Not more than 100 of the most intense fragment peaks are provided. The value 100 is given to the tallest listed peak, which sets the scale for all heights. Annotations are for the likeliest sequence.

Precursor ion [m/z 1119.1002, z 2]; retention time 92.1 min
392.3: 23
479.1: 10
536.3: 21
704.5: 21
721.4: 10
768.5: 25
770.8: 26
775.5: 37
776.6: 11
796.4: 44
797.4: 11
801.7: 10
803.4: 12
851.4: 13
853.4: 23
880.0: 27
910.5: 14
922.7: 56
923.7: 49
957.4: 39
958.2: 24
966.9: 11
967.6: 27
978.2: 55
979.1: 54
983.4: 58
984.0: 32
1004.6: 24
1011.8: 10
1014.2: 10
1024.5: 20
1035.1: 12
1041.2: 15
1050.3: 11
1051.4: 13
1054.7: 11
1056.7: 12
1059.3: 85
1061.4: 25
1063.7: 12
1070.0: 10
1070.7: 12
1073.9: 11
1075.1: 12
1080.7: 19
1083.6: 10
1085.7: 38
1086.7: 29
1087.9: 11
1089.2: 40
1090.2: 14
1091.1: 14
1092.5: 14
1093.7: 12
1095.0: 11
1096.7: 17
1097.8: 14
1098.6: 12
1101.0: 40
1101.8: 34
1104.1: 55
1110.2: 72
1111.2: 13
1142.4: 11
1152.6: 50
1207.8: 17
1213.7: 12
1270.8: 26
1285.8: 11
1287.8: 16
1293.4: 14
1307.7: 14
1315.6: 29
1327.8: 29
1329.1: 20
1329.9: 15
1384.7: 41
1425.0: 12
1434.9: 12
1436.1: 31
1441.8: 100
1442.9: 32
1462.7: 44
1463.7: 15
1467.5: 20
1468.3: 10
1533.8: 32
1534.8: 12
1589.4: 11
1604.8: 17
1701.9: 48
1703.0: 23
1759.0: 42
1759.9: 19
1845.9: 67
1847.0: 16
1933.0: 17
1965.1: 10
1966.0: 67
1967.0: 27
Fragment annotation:
ion	m/z
y3	704.5
y4	775.5
y5	922.7
y6	1085.7
y7	1213.7
y8	1270.8
y9	1327.8
y10	1384.7
y11	1441.8
y11^2+	721.4
y12	1604.8
y13	1701.9
y14	1759.0
y14^2+	880.0
y15	1845.9
b1	392.3
b3	536.3
b5	796.4
b6	853.4
b7	910.5
b8	967.6
b9	1024.5
b10	1152.6
b11	1315.6
b12	1462.7
b13	1533.8
b14	1966.0
a5	768.5
prec-H2O^2+	1110.2
y4 isotope	776.6
b5 isotope	797.4
y6 isotope	1086.7
y11 isotope	1442.9
b12 isotope	1463.7
b13 isotope	1534.8
y13 isotope	1703.0
y14 isotope	1759.9
y15 isotope	1847.0
b14 isotope	1967.0
Likeliest peptide: [+304.2071]-SSGPYGGGGQYFAK[+304.2071]PR
Match probability: 99%
Formula: C89[13C]14H155N23[15N]4O28
Theoretical neutral mass: 2236.1886 Da
Share of listed intensity explained: 50%
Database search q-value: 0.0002
From protein: Heterogeneous nuclear ribonucleoprotein A1 (HNRNPA1, P09651)
Residues: 337-352
Protein's organism: Homo sapiens
Measured neutral mass: 2236.186 Da

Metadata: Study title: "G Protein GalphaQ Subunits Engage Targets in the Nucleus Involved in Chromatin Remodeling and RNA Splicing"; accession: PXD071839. The sample was prepared from Homo sapiens. Sample conditions: strain: HEK293A; material: cells; extract: streptavidin pulldown of biotinylated proteins; multiplexed conditions: Galphaq(Q209L)-TurboID, Galphaq(wild type)-TurboID, TurboID-CaaX control. Digestion: trypsin. Acquisition details: instrument Orbitrap Fusion, fragmentation CID. Fragment tolerance: 0.5 m/z.